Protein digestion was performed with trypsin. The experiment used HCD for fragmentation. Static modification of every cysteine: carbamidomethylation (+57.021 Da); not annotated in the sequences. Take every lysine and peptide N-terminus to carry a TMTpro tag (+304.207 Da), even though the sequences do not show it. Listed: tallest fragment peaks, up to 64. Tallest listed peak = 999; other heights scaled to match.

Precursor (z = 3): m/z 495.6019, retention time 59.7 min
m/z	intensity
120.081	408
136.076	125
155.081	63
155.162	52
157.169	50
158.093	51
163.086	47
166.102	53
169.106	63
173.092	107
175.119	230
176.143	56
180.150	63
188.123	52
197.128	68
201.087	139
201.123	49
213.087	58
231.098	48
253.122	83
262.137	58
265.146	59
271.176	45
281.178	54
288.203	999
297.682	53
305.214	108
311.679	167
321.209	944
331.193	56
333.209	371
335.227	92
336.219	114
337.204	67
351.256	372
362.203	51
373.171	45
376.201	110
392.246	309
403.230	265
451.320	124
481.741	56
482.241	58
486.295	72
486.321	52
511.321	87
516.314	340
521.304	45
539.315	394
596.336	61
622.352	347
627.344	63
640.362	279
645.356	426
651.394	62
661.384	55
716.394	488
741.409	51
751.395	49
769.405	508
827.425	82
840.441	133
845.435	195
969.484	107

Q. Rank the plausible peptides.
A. SFTEAEIDIR
Chance of being right: 0.99

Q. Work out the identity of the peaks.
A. [(175.119, "y1"), (288.203, "y2"), (403.230, "y3"), (516.314, "y4"), (645.356, "y5"), (716.394, "y6"), (845.435, "y7"), (392.246, "b1"), (539.315, "b2"), (640.362, "b3"), (769.405, "b4"), (840.441, "b5"), (969.484, "b6"), (158.093, "y1-NH3"), (271.176, "y2-NH3"), (627.344, "y5-H2O"), (827.425, "y7-H2O"), (521.304, "b2-H2O"), (622.352, "b3-H2O"), (751.395, "b4-H2O"), (511.321, "a2"), (741.409, "a4"), (173.092, "internal EA-CO"), (201.087, "internal EA"), (213.087, "internal TE-H2O"), (231.098, "internal TE"), (120.081, "Imm-F"), (305.214, "cleaved tag")]

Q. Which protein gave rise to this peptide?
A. Protein MON2 homolog (Mon2, Q80TL7), residues 1562 to 1571.